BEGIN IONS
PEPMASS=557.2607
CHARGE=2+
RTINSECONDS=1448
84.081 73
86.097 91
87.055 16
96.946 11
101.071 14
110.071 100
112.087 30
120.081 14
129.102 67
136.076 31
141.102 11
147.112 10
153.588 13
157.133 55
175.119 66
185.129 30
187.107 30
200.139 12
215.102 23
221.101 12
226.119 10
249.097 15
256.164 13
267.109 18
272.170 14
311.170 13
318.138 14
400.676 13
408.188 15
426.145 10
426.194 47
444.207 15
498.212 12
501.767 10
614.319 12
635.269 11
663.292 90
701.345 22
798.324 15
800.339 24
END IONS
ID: ALEHPEMMR, high, 90%
Formula: C46H76N14O14S2 | Calculated monoisotopic mass: 1112.5107 Da | Protein's organism: Nitrospira moscoviensis | Observed mass: 1112.507 Da
Fragment matches: [(110.07, "imm. H"), (86.10, "imm. L/I"), (663.29, "y5"), (175.12, "y1"), (157.13, "a2"), (185.13, "b2"), (112.09, "imm. R-NH3"), (800.34, "y6"), (267.11, "int(EH)"), (249.10, "int(EH-H2O)"), (400.68, "y6^2"), (226.12, "b4^2")]

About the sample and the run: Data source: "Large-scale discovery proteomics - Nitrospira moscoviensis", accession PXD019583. Derived from Nitrospira moscoviensis. Conditions of this sample: run type: fraction series; strain: M-1; genome: NZ_CP011801.1; material: cells; medium: NOB mineral salts medium with nitrite; setting: membrane bioreactor, steady state; extract: soluble protein fraction, high pH reversed-phase fractionated; fraction: high pH fraction 3. Proteins were digested with trypsin. Source instrument: Q Exactive.